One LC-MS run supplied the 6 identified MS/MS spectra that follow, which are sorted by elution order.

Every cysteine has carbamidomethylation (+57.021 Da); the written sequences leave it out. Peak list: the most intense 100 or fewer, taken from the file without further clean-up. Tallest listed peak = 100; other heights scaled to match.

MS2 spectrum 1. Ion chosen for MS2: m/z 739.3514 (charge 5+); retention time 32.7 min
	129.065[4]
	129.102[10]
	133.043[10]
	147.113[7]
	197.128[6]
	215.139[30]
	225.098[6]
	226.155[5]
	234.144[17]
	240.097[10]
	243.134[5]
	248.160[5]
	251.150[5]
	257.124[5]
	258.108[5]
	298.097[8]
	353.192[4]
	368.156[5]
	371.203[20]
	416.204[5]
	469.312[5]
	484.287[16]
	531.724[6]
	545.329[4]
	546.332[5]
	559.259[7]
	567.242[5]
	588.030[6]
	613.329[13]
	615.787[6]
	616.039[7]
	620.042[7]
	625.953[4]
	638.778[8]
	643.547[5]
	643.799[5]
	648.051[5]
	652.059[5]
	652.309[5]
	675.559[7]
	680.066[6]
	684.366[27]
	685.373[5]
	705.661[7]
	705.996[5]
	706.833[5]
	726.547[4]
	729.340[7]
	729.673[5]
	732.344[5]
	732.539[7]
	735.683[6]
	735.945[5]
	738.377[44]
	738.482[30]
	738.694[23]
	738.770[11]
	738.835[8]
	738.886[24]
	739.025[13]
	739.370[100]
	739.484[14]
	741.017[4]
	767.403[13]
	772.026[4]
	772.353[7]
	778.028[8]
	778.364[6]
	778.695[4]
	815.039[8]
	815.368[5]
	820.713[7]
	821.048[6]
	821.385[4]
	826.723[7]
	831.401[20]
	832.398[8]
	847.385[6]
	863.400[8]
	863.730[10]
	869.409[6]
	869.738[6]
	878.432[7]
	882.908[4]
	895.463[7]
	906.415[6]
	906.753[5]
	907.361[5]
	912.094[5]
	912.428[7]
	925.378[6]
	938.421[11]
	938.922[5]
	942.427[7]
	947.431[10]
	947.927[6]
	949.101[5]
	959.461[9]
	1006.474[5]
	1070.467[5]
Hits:
* ELCHTQSSHASLRADAEKAQEQQQQM[Oxidation]AELHSK, probability 99%
Calculated mass: 3691.7067 Da
Peak annotations: a2 = 215.139; y6 = 684.366; y7 = 831.401; y3 = 371.203; y2 = 234.144; y4 = 484.287; y7-CH4SO = 767.403; y5 = 613.329; b17-H2O++ = 938.421; b17++ = 947.431; y1-H2O = 129.102; Imm-C(cam) = 133.043; internal-QE-H2O = 240.097; y8 = 959.461; internal-CH = 298.097; y7 iso1 = 832.398; y8-NH3 = 942.427; y19+++ = 729.340; b22+++ = 826.723; y18+++ = 705.661; b24+++ iso1 = 912.428; y8-CH4SO = 895.463; y1 = 147.113; b15++ = 847.385; b23+++ iso1 = 869.738; b8-H2O = 925.378; b17++ iso1 = 947.927; internal-SH = 225.098; b23+++ = 869.409; b9-H2O++ = 531.724; internal-LH = 251.150; precursor-NH3^5 = 735.945; y18+++ iso1 = 705.996; y7++ = 416.204; b24+++ = 912.094; b17-H2O++ iso1 = 938.922; internal-QQ = 257.124; b28+++ = 1070.467; y19+++ iso1 = 729.673; b10-H2O++ = 567.242; b2 = 243.134; y6 iso1 = 685.373; internal-QE = 258.108; y3-H2O = 353.192; precursor-CH4SO^5 = 726.547; b16++ = 882.908; b20+++ = 741.017

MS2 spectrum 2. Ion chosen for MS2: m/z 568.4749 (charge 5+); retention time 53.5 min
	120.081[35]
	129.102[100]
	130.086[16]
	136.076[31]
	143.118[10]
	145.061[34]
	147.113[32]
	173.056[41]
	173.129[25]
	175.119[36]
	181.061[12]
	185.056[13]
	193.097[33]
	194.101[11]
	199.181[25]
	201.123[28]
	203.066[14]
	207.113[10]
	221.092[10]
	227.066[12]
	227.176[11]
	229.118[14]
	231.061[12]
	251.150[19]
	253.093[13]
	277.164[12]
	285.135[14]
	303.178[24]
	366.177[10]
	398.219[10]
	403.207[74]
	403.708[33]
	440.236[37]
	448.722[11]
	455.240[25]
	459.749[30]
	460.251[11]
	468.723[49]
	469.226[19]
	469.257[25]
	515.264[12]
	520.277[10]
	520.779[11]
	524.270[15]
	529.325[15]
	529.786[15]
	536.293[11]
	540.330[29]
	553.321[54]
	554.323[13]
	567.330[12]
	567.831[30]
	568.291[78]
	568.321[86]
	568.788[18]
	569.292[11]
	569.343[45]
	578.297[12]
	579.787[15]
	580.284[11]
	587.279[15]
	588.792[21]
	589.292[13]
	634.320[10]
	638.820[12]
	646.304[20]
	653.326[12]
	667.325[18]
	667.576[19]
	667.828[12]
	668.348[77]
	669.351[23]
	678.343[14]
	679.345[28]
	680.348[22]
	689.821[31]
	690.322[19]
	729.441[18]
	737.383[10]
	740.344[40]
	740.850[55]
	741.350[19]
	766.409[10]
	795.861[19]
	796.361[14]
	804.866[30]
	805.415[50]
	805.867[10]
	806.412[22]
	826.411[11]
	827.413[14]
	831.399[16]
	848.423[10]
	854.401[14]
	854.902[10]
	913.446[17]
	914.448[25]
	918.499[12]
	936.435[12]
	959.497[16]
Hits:
* [Carbamyl]-EDDSIRPFKVETSDEEIHDLHQR, probability 99%
Calculated mass: 2837.3216 Da
Peak annotations: y5 = 668.348; y6++ = 403.207; y12++ iso1 = 740.850; y4 = 553.321; b1 = 173.056; y12++ = 740.344; y3 = 440.236; y1 = 175.119; Imm-F = 120.081; a1 = 145.061; y6++ iso1 = 403.708; y11++ = 689.821; y13++ = 804.866; y7++ = 459.749; y2 = 303.178; y5 iso1 = 669.351; y9++ = 588.792; y10++ = 646.304; y12++ iso2 = 741.350; y13-H2O++ = 795.861; y11++ iso1 = 690.322; y8++ = 524.270; internal-RPFK = 529.325; y9-H2O++ = 579.787; y13-H2O++ iso1 = 796.361; y14++ = 854.401; y9++ iso1 = 589.292; y4 iso1 = 554.323; y7 = 918.499; y4++ = 277.164; y8-H2O++ = 515.264; y4-NH3 = 536.293; y7++ iso1 = 460.251; y9-H2O++ iso1 = 580.284; internal-IHD = 366.177; y14++ iso1 = 854.902

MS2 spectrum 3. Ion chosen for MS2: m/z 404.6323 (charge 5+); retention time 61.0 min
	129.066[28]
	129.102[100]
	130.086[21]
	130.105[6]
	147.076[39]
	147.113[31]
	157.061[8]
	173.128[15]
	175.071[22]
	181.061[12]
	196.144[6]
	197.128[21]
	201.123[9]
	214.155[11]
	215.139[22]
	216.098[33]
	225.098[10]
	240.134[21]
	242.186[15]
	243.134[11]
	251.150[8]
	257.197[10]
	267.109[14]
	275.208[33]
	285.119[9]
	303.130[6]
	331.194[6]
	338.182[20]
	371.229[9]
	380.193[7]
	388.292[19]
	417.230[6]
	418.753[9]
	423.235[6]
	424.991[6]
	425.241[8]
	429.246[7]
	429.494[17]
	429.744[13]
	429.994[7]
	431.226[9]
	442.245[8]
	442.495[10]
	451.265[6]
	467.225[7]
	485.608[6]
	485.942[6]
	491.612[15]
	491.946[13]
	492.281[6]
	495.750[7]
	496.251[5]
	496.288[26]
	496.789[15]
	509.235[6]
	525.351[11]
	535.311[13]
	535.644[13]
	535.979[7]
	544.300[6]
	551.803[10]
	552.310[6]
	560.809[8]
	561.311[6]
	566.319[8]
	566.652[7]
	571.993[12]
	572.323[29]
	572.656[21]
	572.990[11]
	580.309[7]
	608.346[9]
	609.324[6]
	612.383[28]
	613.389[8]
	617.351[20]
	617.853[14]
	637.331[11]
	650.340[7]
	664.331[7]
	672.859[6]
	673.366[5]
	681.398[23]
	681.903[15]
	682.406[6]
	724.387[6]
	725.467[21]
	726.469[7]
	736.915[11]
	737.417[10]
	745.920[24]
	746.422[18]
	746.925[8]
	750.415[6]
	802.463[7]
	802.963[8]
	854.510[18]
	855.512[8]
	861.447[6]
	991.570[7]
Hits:
* LSSQIEKLEHEISHLKK, probability 99%
Calculated mass: 2018.1160 Da
Peak annotations: y1-H2O = 129.102; y2 = 275.208; y1 = 147.113; y5 = 612.383; y8++ = 496.288; y12++ = 745.920; y11++ = 681.398; y6 = 725.467; y1-NH3 = 130.086; y10++ = 617.351; internal-ISH = 338.182; y3 = 388.292; y12++ iso1 = 746.422; y7 = 854.510; a2 = 173.128; y8++ iso1 = 496.789; y11++ iso1 = 681.903; y10++ iso1 = 617.853; y13+++ = 535.311; y13+++ iso1 = 535.644; y12-H2O++ = 736.915; y4 = 525.351; y9-H2O++ = 551.803; y12-H2O++ iso1 = 737.417; y2-H2O = 257.197; b2 = 201.123; internal-SSQ-H2O = 285.119; y10-H2O++ = 608.346; internal-IEK = 371.229; y7-H2O++ = 418.753; y12++ iso2 = 746.925; y13++ iso1 = 802.963; y9++ = 560.809; y5 iso1 = 613.389; y7 iso1 = 855.512; y6 iso1 = 726.469; y13++ = 802.463; internal-LEH = 380.193; internal-HEIS = 467.225; y13+++ iso2 = 535.979; y8 = 991.570; y8+++ = 331.194; internal-ISHL = 451.265; y9-H2O++ iso1 = 552.310; y1-H2O iso1 = 130.105; internal-LEHE = 509.235; y11++ iso2 = 682.406; internal-SSQ = 303.130; y9++ iso1 = 561.311

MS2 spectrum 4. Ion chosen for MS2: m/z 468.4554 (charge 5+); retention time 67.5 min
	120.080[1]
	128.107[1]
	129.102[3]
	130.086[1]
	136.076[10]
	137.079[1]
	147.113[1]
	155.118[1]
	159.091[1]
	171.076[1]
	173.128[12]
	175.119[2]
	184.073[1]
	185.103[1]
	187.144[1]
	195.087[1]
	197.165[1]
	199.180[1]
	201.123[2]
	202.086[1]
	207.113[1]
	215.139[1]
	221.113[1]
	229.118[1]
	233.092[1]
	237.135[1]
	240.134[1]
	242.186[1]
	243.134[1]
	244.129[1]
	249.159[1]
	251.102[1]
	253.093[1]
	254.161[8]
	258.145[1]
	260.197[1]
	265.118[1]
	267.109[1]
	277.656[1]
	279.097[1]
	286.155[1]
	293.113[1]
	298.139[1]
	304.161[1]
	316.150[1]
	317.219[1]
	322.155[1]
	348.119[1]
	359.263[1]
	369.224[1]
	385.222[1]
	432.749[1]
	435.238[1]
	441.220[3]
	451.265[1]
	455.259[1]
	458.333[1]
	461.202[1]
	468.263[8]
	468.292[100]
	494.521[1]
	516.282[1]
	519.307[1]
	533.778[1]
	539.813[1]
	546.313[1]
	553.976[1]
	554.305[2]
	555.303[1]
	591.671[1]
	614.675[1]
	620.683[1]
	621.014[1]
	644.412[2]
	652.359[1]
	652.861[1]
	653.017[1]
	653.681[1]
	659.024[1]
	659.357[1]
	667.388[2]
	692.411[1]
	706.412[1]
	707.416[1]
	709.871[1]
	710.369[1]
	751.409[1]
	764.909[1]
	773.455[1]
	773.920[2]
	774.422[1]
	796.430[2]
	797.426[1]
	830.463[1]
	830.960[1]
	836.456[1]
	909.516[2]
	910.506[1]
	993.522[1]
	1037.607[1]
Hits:
* SLYDSLIKDHEKLELLHER, probability 99%
Calculated mass: 2337.2329 Da
Peak annotations: a2 = 173.128; Imm-Y = 136.076; y3 = 441.220; y12++ = 773.920; b2 = 201.123; y4 = 554.305; y5 = 667.388; y6 = 796.430; y1 = 175.119; y7 = 909.516; y10++ = 652.359; internal-YD-CO = 251.102; internal-YD = 279.097; y11++ = 709.871; y16+++ = 659.024; internal-LE-CO = 215.139; y13++ = 830.463; y15+++ = 620.683; internal-DSL-H2O = 298.139; y8 = 1037.607; y3++ = 221.113; y13+++ = 553.976; y12++ iso1 = 774.422; y2 = 304.161; y13++ iso1 = 830.960; y10++ iso1 = 652.861; y16+++ iso1 = 659.357; y15+++ iso1 = 621.014; y14+++ = 591.671; y12+++ = 516.282; y8++ = 519.307; y10+++ = 435.238; internal-DH = 253.093; y11++ iso1 = 710.369; y4++ = 277.656; internal-DSL = 316.150; internal-EK-H2O = 240.134; internal-IK = 242.186; y7++ = 455.259; y12-H2O++ = 764.909; internal-HE = 267.109; internal-LE = 243.134; y6 iso1 = 797.426; internal-EK = 258.145; y4 iso1 = 555.303; internal-KD = 244.129; b4-H2O = 461.202; Imm-Y iso1 = 137.079

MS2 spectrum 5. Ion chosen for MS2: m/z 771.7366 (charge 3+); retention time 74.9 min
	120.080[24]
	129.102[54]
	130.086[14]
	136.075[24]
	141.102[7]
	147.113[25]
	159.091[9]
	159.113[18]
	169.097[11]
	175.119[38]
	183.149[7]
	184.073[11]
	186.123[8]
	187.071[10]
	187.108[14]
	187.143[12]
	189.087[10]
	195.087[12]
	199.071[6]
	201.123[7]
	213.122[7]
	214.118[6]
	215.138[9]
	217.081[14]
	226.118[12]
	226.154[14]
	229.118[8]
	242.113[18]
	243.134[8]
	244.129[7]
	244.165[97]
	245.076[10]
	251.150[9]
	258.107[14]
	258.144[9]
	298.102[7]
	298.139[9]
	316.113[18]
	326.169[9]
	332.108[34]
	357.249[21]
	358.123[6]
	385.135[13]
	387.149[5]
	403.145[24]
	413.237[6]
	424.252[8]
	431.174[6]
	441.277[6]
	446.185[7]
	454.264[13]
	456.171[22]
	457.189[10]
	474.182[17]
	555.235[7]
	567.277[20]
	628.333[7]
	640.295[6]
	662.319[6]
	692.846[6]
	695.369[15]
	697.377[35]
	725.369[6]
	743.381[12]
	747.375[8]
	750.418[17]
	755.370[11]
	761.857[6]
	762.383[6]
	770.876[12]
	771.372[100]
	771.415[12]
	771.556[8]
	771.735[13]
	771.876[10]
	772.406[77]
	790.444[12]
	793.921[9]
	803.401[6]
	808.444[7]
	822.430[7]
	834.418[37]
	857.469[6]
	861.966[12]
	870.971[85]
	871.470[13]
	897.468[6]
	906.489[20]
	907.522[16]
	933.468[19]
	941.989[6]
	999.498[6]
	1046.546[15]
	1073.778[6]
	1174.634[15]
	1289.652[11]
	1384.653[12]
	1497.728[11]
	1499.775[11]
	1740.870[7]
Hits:
* VSQ[Deamidated]DAAPGSPLDKLVSSTSDLPK, probability 95%
Calculated mass: 2312.1747 Da
Peak annotations: y2 = 244.165; y17++ = 870.971; y1-H2O = 129.102; y8 = 834.418; internal-SQ[Deamidated]D = 332.108; y1 = 147.113; internal-SQ[Deamidated]DA = 403.145; y3 = 357.249; internal-PGSPLD = 567.277; y18++ = 906.489; internal-Q[Deamidated]DA = 316.113; a2 = 159.113; internal-PGS = 242.113; y14++ = 750.418; b2 = 187.108; y1-NH3 = 130.086; y2-H2O = 226.154; internal-DAA = 258.107; y4-H2O = 454.264; precursor+++ = 771.735; y17++ iso1 = 871.470; internal-APG = 226.118; y17-H2O++ = 861.966; b2-H2O = 169.097; internal-PLD = 326.169; b3-H2O = 298.139; b6-H2O = 555.235; b4 = 431.174; internal-Q[Deamidated]DAA = 387.149

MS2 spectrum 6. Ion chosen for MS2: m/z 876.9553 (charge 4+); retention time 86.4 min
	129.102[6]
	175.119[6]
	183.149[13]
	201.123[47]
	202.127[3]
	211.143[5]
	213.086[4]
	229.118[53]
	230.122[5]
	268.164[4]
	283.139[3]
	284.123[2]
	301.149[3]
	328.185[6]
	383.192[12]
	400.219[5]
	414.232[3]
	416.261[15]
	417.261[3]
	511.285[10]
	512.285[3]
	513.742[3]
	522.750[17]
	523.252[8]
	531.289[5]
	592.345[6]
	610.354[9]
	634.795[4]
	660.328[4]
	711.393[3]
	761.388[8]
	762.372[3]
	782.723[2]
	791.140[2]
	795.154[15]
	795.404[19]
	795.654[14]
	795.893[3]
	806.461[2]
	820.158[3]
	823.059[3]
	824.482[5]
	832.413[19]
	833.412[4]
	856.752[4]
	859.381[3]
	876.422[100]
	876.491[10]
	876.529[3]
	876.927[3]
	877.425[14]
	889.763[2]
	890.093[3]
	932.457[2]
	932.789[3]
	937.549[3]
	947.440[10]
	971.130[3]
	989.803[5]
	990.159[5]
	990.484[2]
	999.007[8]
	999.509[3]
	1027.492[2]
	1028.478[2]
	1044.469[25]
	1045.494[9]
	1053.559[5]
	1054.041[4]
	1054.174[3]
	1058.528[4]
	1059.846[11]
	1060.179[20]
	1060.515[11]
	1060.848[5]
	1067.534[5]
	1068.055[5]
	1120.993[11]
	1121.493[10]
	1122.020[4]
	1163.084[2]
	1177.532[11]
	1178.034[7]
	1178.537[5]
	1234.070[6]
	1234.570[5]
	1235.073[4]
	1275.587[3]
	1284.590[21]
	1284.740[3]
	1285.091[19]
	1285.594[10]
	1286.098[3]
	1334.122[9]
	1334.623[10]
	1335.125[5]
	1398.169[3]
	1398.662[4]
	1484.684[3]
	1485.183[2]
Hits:
* DLVPLGDKVTILGETAERLSESHPDATEDLQR, probability 90%
Calculated mass: 3503.7744 Da
Peak annotations: b2 = 229.118; a2 = 201.123; y29++++ iso1 = 795.404; y7 = 832.413; y9++ = 522.750; y3 = 416.261; y29++++ = 795.154; y29++++ iso2 = 795.654; internal-PLGD = 383.192; b10-NH3++ = 511.285; y8 = 947.440; internal-PLGDKV = 610.354; y9++ iso1 = 523.252; b3 = 328.185; y1 = 175.119; internal-GDKV = 400.219; b2 iso1 = 230.122; y4 = 531.289; y5 = 660.328; y23+++ = 856.752; y7 iso1 = 833.412; internal-PLG = 268.164; y11++ = 634.795; y3 iso1 = 417.261; internal-LGDK = 414.232; a2 iso1 = 202.127; y9-H2O++ = 513.742; internal-GDK = 301.149; internal-PDA = 284.123

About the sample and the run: The origin of the sample is Homo sapiens. Recorded for this sample: clinical group: histologically normal; time: fetal; material: liver; extract: basic reversed-phase peptide fractionation; method: basic reversed-phase fractionation, LTQ Orbitrap Elite; fraction: 34. The proteins had been digested by trypsin. MS2 fragmentation method: HCD.